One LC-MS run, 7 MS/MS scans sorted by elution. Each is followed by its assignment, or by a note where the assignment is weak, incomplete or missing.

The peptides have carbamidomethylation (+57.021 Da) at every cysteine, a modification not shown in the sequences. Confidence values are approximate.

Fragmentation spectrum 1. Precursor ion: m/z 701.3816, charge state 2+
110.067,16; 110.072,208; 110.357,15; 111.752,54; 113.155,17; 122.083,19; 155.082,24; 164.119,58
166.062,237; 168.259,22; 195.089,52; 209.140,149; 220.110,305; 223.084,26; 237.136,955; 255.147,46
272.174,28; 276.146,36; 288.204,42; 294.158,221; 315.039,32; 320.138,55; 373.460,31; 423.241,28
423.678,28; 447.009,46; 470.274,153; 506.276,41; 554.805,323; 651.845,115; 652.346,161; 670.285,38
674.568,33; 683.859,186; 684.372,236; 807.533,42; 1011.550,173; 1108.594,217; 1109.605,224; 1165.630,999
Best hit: VHGPPTETLPTPR, 99%
Intensity explained: 72%
Cleavages seen: 6 of 12
Protein's organism: Homo sapiens
Measured neutral mass: 1400.749 Da
Order not shown by the fragments: P5-L9, P10-T11, P12-R13
Peak annotations: 1165.630 -> y11+; 237.136 -> b2+; 554.805 -> y10++; 1109.605 -> y10+ M+1; 294.158 -> b3+; 1108.594 -> y10+; 110.072 -> imm(H); 1011.550 -> y9+; 652.346 -> y12++ M+1; 470.274 -> y4+; 209.140 -> a2+; 651.845 -> y12++; 195.089 -> internal HG; 255.147 -> y2-NH3+; 506.276 -> y9++; 276.146 -> b3-H2O+; 272.174 -> y2+; 155.082 -> internal GP

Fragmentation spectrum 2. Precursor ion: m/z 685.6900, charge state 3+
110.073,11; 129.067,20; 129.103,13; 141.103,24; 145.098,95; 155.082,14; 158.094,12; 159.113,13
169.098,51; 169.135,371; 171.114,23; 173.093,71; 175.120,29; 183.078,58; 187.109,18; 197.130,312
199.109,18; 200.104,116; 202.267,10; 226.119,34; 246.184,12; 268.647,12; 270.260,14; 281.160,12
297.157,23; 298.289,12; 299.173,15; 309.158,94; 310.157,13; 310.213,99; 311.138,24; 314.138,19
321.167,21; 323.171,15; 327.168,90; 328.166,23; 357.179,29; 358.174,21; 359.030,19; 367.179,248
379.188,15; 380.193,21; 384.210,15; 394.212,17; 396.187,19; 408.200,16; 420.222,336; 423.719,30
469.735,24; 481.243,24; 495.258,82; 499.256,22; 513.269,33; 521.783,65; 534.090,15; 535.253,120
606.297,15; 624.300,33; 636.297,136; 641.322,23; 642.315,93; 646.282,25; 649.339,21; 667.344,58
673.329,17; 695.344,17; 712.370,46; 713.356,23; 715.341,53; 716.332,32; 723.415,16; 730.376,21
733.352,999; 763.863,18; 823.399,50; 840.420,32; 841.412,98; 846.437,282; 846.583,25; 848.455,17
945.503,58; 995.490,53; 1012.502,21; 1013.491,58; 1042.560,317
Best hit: TAPAGTSVQAQ[Deamidated]PVLPTDSASR, 45%; alternatively TAPAGTSVQ[Deamidated]AQPVLPTDSASR, 35%; alternatively TAPAGTSVQAQPVLPTDSASR selected as M+1, 20%
Protein's organism: Homo sapiens
Measured neutral mass: 2054.048 Da
Peak annotations (top candidate): 733.352 -> y7+; 169.135 -> internal PV-CO; 420.222 -> y4+; 1042.560 -> y10+; 197.130 -> internal PV; 846.437 -> y8+; 367.179 -> y7++; 636.297 -> y6+; 535.253 -> y5+; 200.104 -> internal QA; 310.213 -> internal PVL; 145.098 -> a2+; 327.168 -> internal PAGT; 173.093 -> b2+; 521.783 -> y10++; 945.503 -> y9+; 1013.491 -> b11+; 667.344 -> b8-H2O+; 715.341 -> y7-H2O+; 995.490 -> b11-H2O+; 169.098 -> internal AP; 226.119 -> internal PAG; 513.269 -> y10-NH3++; 716.332 -> y7-NH3+; 423.719 -> y8++; 175.120 -> y1+; 481.243 -> b6-H2O+; 141.103 -> internal AP-CO; 297.157 -> internal APAG; 171.114 -> internal PT-CO; 499.256 -> b6+; 358.174 -> y7-H2O++; 380.193 -> b5-H2O+; 129.067 -> internal AG; 314.138 -> internal PTD; 187.109 -> internal SV; 199.109 -> internal PT; 323.171 -> b4-H2O+; 299.173 -> internal VQA; 155.082 -> b2-H2O+; 159.113 -> internal SV-CO; 158.094 -> y1-NH3+

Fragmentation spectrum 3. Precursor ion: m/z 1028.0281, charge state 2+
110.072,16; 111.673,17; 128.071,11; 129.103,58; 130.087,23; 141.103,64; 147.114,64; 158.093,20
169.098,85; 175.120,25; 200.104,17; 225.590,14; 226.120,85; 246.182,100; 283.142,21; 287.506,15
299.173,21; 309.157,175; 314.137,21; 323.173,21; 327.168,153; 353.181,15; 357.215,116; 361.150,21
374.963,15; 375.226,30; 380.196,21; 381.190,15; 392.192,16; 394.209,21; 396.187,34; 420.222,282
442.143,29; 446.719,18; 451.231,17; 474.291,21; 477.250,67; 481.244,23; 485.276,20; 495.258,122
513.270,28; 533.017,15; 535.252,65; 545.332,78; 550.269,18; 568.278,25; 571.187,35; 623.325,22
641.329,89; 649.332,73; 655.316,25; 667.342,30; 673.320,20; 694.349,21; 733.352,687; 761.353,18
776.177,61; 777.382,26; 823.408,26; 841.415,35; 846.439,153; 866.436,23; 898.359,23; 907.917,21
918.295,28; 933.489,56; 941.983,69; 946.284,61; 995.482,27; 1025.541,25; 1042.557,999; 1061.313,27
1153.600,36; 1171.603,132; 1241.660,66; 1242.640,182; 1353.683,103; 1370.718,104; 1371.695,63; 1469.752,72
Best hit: TAPAGTSVQAQ[Deamidated]PVLPTDSASR, 99%
Intensity explained: 62%
Cleavages seen: 10 of 20
Protein's organism: Homo sapiens
Measured neutral mass: 2054.042 Da
Order not shown by the fragments: T1-A2, P3-S7, V8-Q9, P12-V13, P15-T16, S18-S20
Peak annotations: 1042.557 -> y10+; 733.352 -> y7+; 420.222 -> y4+; 1242.640 -> y12+; 327.168 -> internal PAGT; 846.439 -> y8+; 1171.603 -> y11+; 1353.683 -> y13-NH3+; 226.120 -> internal PAG; 169.098 -> internal AP; 1469.752 -> y14+; 941.983 -> y19++; 535.252 -> y5+; 141.103 -> internal AP-CO; 1153.600 -> y11-H2O+; 667.342 -> b8-H2O+; 513.270 -> y10-NH3++; 995.482 -> b11-H2O+; 1025.541 -> y10-NH3+; 175.120 -> y1+; 568.278 -> b7-H2O+; 481.244 -> b6-H2O+; 866.436 -> b10-H2O+; 314.137 -> internal PTD; 323.173 -> b4-H2O+; 299.173 -> internal VQA; 380.196 -> b5-H2O+; 158.093 -> y1-NH3+; 200.104 -> internal QA

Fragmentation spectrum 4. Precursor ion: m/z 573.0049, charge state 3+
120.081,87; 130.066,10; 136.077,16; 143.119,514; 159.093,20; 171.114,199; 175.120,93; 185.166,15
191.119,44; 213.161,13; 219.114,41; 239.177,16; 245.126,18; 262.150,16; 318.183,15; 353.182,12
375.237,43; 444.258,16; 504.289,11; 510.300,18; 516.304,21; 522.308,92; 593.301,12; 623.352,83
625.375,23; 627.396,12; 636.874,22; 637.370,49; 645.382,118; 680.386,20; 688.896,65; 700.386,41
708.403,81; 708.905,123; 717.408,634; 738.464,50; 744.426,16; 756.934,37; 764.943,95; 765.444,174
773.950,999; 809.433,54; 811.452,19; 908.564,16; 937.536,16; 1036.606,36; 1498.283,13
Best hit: AVLGSPRVKWTFLSR, 99%
Intensity explained: 89%
Cleavages seen: 12 of 14
Protein's organism: Homo sapiens
Measured neutral mass: 1715.993 Da
Order not shown by the fragments: A1-V2, P6-R7
Peak annotations: 773.950 -> y13++; 717.408 -> y12++; 143.119 -> a2+; 171.114 -> b2+; 765.444 -> y13-NH3++; 708.905 -> y12-H2O++ M+1; 645.382 -> y10++; 764.943 -> y13-H2O++; 175.120 -> y1+; 522.308 -> y4+; 120.081 -> imm(F); 623.352 -> y5+; 708.403 -> y12-H2O++; 688.896 -> y11++; 809.433 -> y6+; 375.237 -> y3+; 1036.606 -> y8+; 636.874 -> y10-NH3++; 516.304 -> y13+++; 680.386 -> y11-NH3++; 159.093 -> imm(W); 245.126 -> y2-NH3+; 937.536 -> y7+; 908.564 -> b9+; 262.150 -> y2+; 185.166 -> internal VL-CO; 213.161 -> internal VL; 504.289 -> y4-H2O+

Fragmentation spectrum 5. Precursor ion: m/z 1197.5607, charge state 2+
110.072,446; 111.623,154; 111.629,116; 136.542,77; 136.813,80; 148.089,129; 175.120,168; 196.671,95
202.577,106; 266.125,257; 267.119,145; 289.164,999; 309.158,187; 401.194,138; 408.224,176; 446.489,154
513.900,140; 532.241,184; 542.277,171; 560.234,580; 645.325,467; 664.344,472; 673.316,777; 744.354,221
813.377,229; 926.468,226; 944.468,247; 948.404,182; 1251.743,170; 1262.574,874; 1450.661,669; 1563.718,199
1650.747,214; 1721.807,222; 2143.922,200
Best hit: MYGAHLASISTPEEQDFIN[Deamidated]NR, 85%
Intensity explained: 77%
Cleavages seen: 9 of 20
Protein's organism: Homo sapiens
Measured neutral mass: 2393.107 Da
Order not shown by the fragments: M1-H5, S10-T11, P12-D16, F17-N19
Peak annotations: 289.164 -> y2+; 1262.574 -> y10+; 673.316 -> b6+; 1450.661 -> y12+; 560.234 -> b5+; 664.344 -> y5+; 645.325 -> a6+; 110.072 -> imm(H); 266.125 -> internal GAH; 944.468 -> b9+; 813.377 -> b8-H2O+; 926.468 -> b9-H2O+; 1721.807 -> y15+; 744.354 -> b7+; 1650.747 -> y14+; 1563.718 -> y13+; 532.241 -> a5+; 175.120 -> y1+; 267.119 -> a2+

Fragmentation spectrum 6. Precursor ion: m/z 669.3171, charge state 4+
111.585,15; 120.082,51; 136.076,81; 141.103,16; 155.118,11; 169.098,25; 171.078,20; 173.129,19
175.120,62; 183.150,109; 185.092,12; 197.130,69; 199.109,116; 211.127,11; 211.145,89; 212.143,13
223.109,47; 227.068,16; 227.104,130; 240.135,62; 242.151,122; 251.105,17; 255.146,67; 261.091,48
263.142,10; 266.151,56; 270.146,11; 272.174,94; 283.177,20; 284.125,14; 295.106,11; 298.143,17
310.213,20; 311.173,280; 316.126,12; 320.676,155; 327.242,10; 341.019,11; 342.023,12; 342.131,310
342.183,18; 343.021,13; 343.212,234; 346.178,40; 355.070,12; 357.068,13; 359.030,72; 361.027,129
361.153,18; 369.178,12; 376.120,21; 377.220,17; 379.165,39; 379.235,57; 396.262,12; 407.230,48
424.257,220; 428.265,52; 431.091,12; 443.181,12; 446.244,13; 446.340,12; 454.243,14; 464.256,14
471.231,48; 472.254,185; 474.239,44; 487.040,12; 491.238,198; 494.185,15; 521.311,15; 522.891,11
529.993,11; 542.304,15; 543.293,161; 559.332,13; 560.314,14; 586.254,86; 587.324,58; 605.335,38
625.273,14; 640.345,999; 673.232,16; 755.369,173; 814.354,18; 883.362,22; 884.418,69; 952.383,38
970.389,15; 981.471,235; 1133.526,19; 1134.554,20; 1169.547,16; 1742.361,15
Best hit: GAIYSIPIMEDGGGGSSTPEDPAEAPR, 90%
Intensity explained: 69%
Cleavages seen: 12 of 26
Protein's organism: Homo sapiens
Measured neutral mass: 2673.239 Da
Order not shown by the fragments: G1-I3, Y4-I6, P7-S16, S17-T18
Peak annotations: 640.345 -> y6+; 342.131 -> internal PED; 981.471 -> y9+; 343.212 -> y3+; 491.238 -> y9++; 472.254 -> y4+; 755.369 -> y7+; 543.293 -> y5+; 320.676 -> y6++; 227.104 -> internal PE; 242.151 -> b3+; 199.109 -> internal TP; 183.150 -> internal IP-CO; 272.174 -> y2+; 211.145 -> internal IP; 586.254 -> internal PIMED; 136.076 -> imm(Y); 884.418 -> y8+; 255.146 -> y2-NH3+; 175.120 -> y1+; 587.324 -> b6-H2O+; 471.231 -> internal PIME; 261.091 -> internal ME; 223.109 -> internal YS-CO; 474.239 -> b5-H2O+; 605.335 -> b6+; 169.098 -> internal PA; 376.120 -> internal MED; 251.105 -> internal YS; 298.143 -> internal PAE; 141.103 -> internal PA-CO; 1169.547 -> y11+; 454.243 -> y4-H2O+; 284.125 -> internal DPA; 369.178 -> internal PAEA; 443.181 -> internal TPED; 263.142 -> y5-H2O++

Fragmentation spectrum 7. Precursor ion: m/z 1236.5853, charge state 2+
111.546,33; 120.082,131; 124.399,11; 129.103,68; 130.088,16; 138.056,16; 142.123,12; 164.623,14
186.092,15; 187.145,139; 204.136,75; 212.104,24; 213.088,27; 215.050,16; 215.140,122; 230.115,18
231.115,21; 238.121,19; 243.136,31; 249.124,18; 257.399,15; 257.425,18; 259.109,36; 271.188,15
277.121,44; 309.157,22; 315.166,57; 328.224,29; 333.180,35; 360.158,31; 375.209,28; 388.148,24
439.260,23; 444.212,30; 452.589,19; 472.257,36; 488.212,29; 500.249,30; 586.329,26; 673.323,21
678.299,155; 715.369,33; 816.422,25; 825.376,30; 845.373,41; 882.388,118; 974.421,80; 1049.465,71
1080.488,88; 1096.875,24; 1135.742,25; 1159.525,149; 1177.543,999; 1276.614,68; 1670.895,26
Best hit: TLLEFETQSM[Oxidation]VPPTGFSEEEGK, 90%
Intensity explained: 78%
Cleavages seen: 10 of 21
Protein's organism: Homo sapiens
Measured neutral mass: 2471.156 Da
Order not shown by the fragments: T1-L2, E4-M10, P13-T14, S17-E19, G21-K22
Peak annotations: 1177.543 -> y11+; 678.299 -> y6+; 1159.525 -> y11-H2O+; 187.145 -> a2+; 120.082 -> imm(F); 215.140 -> b2+; 882.388 -> y8+; 1080.488 -> y10+; 204.136 -> y2+; 1276.614 -> y12+; 129.103 -> y1-H2O+; 315.166 -> y3-H2O+; 277.121 -> internal EF; 259.109 -> internal EF-H2O; 333.180 -> y3+; 715.369 -> b6-H2O+; 243.136 -> internal LE; 825.376 -> y7+; 444.212 -> y4-H2O+; 328.224 -> b3+; 586.329 -> b5-H2O+; 816.422 -> b7-H2O+; 212.104 -> internal TQ-H2O; 439.260 -> b4-H2O+; 249.124 -> internal EF-CO; 230.115 -> internal TQ; 130.088 -> y1-NH3+

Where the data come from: Derived from Homo sapiens. Enzymatic digestion was performed using trypsin. Fragmentation was done with HCD.